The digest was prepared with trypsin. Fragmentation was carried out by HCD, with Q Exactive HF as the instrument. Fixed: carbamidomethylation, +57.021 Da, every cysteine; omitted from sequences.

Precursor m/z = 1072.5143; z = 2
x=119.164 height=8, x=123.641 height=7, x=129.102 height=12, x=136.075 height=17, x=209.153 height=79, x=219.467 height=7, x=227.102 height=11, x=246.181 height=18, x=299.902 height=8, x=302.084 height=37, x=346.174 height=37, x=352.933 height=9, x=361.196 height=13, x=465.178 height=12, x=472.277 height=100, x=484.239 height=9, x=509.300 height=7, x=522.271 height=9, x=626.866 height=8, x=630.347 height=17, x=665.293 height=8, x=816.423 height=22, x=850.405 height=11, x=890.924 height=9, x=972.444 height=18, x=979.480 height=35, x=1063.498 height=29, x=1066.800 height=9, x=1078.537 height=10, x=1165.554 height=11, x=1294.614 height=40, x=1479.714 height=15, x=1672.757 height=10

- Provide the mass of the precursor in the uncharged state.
  Computed: 2143.014 Da. Method: (m/z − 1.00728) × 2.

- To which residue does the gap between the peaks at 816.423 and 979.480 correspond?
  That is a gap of 163.057, so it matches tyrosine (Y) (residue mass 163.063).

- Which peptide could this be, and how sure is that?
  1) VTYWDGKSEVYGEGTPEVK	99%

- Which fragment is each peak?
  129.102 = y1-H2O; 136.075 = imm. Y; 227.102 = internal PE; 246.181 = y2; 346.174 = b3-H2O; 465.178 = internal YWD; 472.277 = y4; 630.347 = y6; 665.293 = b5; 816.423 = y8; 850.405 = b7; 890.924 = y16²⁺; 972.444 = y17²⁺; 979.480 = y9; 1063.498 = parent-H2O²⁺; 1078.537 = y10; 1165.554 = b10; 1294.614 = y12; 1479.714 = y14; 1672.757 = b15

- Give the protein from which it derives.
  Cyclopropane-fatty-acyl-phospholipid synthase (BSQ49_10060, A0A3Q8CKS4, Liquorilactobacillus hordei), residues 21 to 39.

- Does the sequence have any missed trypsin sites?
  Yes, 1: after K7.